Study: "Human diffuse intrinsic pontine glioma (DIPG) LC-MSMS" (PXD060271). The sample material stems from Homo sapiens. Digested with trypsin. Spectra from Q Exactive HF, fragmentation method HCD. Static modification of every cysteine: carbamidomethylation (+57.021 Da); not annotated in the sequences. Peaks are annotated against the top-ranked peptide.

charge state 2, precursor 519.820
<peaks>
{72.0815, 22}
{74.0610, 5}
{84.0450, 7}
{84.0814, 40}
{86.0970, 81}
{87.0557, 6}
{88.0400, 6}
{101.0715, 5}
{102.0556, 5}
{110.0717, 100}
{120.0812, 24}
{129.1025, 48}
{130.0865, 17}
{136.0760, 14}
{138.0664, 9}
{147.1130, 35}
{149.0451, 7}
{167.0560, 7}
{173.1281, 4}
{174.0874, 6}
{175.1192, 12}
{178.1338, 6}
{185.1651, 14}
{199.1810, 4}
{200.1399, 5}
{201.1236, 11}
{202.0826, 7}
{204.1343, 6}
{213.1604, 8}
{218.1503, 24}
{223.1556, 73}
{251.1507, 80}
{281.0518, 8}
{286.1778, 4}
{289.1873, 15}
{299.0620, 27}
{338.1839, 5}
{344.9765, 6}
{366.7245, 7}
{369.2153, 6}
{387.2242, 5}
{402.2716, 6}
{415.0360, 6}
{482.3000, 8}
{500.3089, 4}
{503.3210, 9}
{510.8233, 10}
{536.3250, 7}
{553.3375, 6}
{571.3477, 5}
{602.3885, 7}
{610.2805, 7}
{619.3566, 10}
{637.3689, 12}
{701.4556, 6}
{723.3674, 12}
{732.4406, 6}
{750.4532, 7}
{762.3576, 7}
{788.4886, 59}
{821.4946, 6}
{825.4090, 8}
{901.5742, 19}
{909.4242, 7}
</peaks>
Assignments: {"147.11": "y1 +K", "218.15": "y2 +A", "289.19": "y3 +A", "402.27": "y4 +L", "503.32": "y5 +T", "602.39": "y6 +V", "701.46": "y7 +V", "788.49": "y8 +S", "901.57": "y9 +L", "251.15": "b2 +HL", "338.18": "b3 +S", "536.33": "b5 +VV", "637.37": "b6 +T", "750.45": "b7 +L", "821.49": "b8 +A", "129.10": "y1-H2O", "130.09": "y1-NH3", "200.14": "y2-H2O", "201.12": "y2-NH3", "619.36": "b6-H2O", "732.44": "b7-H2O", "366.72": "b7-H2O++", "223.16": "a2", "286.18": "int(SVV)", "387.22": "int(SVVT)", "72.08": "immonium V", "74.06": "immonium T", "84.08": "immonium K-NH3", "86.10": "immonium L/I", "110.07": "immonium H"}
Best match: HLSVVTLAAK (prob. 0.99)
Mods: none | Chemical formula: C47H83N13O13 | Share of listed intensity explained: 72% | Backbone bonds with an ion: 9 of 9 | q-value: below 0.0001 | Protein: COP9 signalosome complex subunit 7a (COPS7A, Q9UBW8) | Residues: 98-107 | Organism: Homo sapiens | Residues whose order the peaks leave open: none